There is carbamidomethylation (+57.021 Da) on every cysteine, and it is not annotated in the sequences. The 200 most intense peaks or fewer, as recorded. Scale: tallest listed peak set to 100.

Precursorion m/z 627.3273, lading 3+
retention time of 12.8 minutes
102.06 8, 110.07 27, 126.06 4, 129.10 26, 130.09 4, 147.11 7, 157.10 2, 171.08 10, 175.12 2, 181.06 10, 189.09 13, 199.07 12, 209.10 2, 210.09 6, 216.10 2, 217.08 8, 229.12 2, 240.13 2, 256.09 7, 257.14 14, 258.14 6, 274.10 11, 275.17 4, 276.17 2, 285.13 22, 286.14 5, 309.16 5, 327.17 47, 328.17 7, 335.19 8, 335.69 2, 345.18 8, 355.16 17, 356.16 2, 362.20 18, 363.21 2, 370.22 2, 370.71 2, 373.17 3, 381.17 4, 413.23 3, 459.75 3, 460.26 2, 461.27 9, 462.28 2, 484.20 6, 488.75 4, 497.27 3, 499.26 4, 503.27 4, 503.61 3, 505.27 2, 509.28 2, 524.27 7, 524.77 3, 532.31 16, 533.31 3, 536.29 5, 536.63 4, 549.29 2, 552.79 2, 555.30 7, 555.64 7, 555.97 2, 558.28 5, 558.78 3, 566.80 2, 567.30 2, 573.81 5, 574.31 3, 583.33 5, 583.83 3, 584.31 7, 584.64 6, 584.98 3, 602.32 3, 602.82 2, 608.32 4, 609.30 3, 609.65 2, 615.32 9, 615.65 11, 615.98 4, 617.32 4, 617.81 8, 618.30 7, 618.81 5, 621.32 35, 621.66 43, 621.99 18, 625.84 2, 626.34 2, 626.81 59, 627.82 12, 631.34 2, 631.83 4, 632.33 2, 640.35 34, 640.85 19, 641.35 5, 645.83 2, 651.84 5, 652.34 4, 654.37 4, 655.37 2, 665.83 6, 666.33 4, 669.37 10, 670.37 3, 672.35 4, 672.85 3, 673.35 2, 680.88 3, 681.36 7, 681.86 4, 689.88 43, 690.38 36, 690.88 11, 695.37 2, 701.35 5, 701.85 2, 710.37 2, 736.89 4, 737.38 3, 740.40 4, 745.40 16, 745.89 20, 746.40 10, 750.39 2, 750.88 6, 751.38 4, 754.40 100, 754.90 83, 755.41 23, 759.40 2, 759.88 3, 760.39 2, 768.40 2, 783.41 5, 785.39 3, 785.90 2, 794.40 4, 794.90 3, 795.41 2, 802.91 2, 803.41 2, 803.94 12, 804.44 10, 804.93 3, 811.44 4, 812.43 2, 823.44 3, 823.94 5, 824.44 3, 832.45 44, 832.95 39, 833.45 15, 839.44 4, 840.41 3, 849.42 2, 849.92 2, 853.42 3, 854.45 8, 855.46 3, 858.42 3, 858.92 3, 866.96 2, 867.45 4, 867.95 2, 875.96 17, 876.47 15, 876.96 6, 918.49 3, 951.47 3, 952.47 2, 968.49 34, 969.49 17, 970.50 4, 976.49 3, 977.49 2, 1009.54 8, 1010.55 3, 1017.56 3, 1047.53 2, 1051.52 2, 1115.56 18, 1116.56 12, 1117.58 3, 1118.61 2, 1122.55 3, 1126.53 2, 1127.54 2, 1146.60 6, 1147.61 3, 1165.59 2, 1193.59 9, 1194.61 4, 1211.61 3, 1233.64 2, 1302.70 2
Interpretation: ESGVEVNRPTAAHAVSQK
Confidence: 99%
Next best: none
Molecular formula: C78H130N26O28
Error: +2.8 ppm
Cleavages seen: 16 of 17
From protein: Biopolymer transport protein exbD2 (exbD2, Q9ZHV9)
Protein positions: 40-57
Species: Vibrio cholerae
Observed mass: 1878.960 Da
Annotated peaks:
147.11,y(1)
275.17,y(2)
362.20,y(3)
461.27,y(4)
532.31,y(5)
669.37,y(6)
335.19,y(6) 2+
740.40,y(7)
370.71,y(7) 2+
811.44,y(8)
1009.54,y(10)
505.27,y(10) 2+
583.33,y(11) 2+
640.35,y(12) 2+
689.88,y(13) 2+
754.40,y(14) 2+
803.94,y(15) 2+
536.29,y(15) 3+
832.45,y(16) 2+
555.30,y(16) 3+
875.96,y(17) 2+
584.31,y(17) 3+
217.08,b(2)
274.10,b(3)
373.17,b(4)
1211.61,b(12)
759.88,b(15) 2+
129.10,y(1)-H2O
130.09,y(1)-NH3
345.18,y(3)-NH3
631.34,y(12)-H2O 2+
631.83,y(12)-NH3 2+
680.88,y(13)-H2O 2+
681.36,y(13)-NH3 2+
745.40,y(14)-H2O 2+
745.89,y(14)-NH3 2+
823.44,y(16)-H2O 2+
823.94,y(16)-NH3 2+
866.96,y(17)-H2O 2+
867.45,y(17)-NH3 2+
199.07,b(2)-H2O
256.09,b(3)-H2O
355.16,b(4)-H2O
484.20,b(5)-H2O
853.42,b(8)-H2O
1051.52,b(10)-H2O
1122.55,b(11)-H2O
1193.59,b(12)-H2O
665.83,b(13)-H2O 2+
701.35,b(14)-H2O 2+
750.88,b(15)-H2O 2+
794.40,b(16)-H2O 2+
858.42,b(17)-H2O 2+
102.06,a(1)
189.09,a(2)
621.32,prec-H2O 3+
157.10,int. GV
209.10,int. AH
216.10,int. SQ
229.12,int. VE
240.13,int. AVS-H2O
258.14,int. AVS
286.14,int. GVE
370.22,int. VNR
499.26,int. EVNR
110.07,imm. H
335.69,y(6) 2+ isotope
356.16,b(4)-H2O isotope
363.21,y(3) isotope
462.28,y(4) isotope
533.31,y(5) isotope
536.63,y(15) 3+ isotope
555.64,y(16) 3+ isotope
555.97,y(16) 3+ 2nd isotope
583.83,y(11) 2+ isotope
584.64,y(17) 3+ isotope
584.98,y(17) 3+ 2nd isotope
621.66,prec-H2O 3+ isotope
621.99,prec-H2O 3+ 2nd isotope
632.33,y(12)-NH3 2+ isotope
640.85,y(12) 2+ isotope
641.35,y(12) 2+ 2nd isotope
666.33,b(13)-H2O 2+ isotope
670.37,y(6) isotope
681.86,y(13)-NH3 2+ isotope
690.38,y(13) 2+ isotope
690.88,y(13) 2+ 2nd isotope
701.85,b(14)-H2O 2+ isotope
746.40,y(14)-NH3 2+ isotope
751.38,b(15)-H2O 2+ isotope
754.90,y(14) 2+ isotope
755.41,y(14) 2+ 2nd isotope
760.39,b(15) 2+ isotope
794.90,b(16)-H2O 2+ isotope
804.44,y(15) 2+ isotope
804.93,y(15) 2+ 2nd isotope
824.44,y(16)-NH3 2+ isotope
832.95,y(16) 2+ isotope
833.45,y(16) 2+ 2nd isotope
858.92,b(17)-H2O 2+ isotope
867.95,y(17)-NH3 2+ isotope
876.47,y(17) 2+ isotope
1010.55,y(10) isotope
1194.61,b(12)-H2O isotope
Further peaks fit a co-eluting peptide: HFNAEQIHTR [z=2] - y(1) 175.12, y(2) 276.17, b(2) 285.13, y(3) 413.23, y(5) 654.37, y(6) 783.41, y(7) 854.45, y(8) 968.49, y(9) 1115.56

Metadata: The material is from Vibrio cholerae O1 biovar El Tor str. N16961. Recorded for this sample: strain: N16961; material: membrane fraction; fraction: gel band 10. Cleaved with trypsin. Measurements were performed with Orbitrap Fusion Lumos as the instrument.